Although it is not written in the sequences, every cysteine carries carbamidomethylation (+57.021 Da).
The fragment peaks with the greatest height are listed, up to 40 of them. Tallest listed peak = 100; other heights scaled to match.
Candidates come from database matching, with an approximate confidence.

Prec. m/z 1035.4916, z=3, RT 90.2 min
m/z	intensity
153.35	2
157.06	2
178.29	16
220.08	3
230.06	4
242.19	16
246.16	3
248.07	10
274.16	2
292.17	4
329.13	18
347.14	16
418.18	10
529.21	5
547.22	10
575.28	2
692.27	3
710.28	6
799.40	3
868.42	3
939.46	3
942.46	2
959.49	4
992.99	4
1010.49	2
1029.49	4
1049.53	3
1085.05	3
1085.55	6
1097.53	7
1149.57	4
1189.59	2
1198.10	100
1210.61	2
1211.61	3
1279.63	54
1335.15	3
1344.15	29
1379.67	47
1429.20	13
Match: CSVAEYPEAITYLLEQYDRVEAEEAR - confident
Formula: C135H206N34O48S
Backbone bonds with an ion: 13 of 25
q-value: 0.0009
From protein: RNA polymerase sigma factor RpoD (rpoD, P00579)
Position in protein: 132-157
Order not shown by the fragments: C1-S2, Y12-D18, R19-E21, A22-E24, A25-R26
Fragment assignments:
153.35	2	none
157.06	2	none
178.29	16	none
220.08	3	a2
230.06	4	b2-H2O
242.19	16	none
246.16	3	y2
248.07	10	b2
274.16	2	none
292.17	4	none
329.13	18	b3-H2O
347.14	16	b3
418.18	10	b4
529.21	5	b5-H2O
547.22	10	b5
575.28	2	y5
692.27	3	b6-H2O
710.28	6	b6
799.40	3	none
868.42	3	none
939.46	3	none
942.46	2	y15(2+)
959.49	4	y8
992.99	4	y16(2+)
1010.49	2	none
1029.49	4	p-H2O(3+)
1049.53	3	y17(2+)
1085.05	3	y18(2+)
1085.55	6	y18(2+) 13C
1097.53	7	none
1149.57	4	y19(2+)
1189.59	2	y20-NH3(2+)
1198.10	100	y20(2+)
1210.61	2	none
1211.61	3	none
1279.63	54	y21(2+)
1335.15	3	y22-H2O(2+)
1344.15	29	y22(2+)
1379.67	47	y23(2+)
1429.20	13	y24(2+)

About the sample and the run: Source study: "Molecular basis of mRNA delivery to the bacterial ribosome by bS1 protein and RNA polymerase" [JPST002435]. Sample source (organism): Escherichia coli. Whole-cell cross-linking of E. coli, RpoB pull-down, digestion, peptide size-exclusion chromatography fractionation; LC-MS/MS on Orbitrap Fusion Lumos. Sample conditions: fraction: peptide SEC fraction 7. The digestion used trypsin. The measurements used Orbitrap Fusion Lumos as the mass spectrometer and HCD for fragmentation.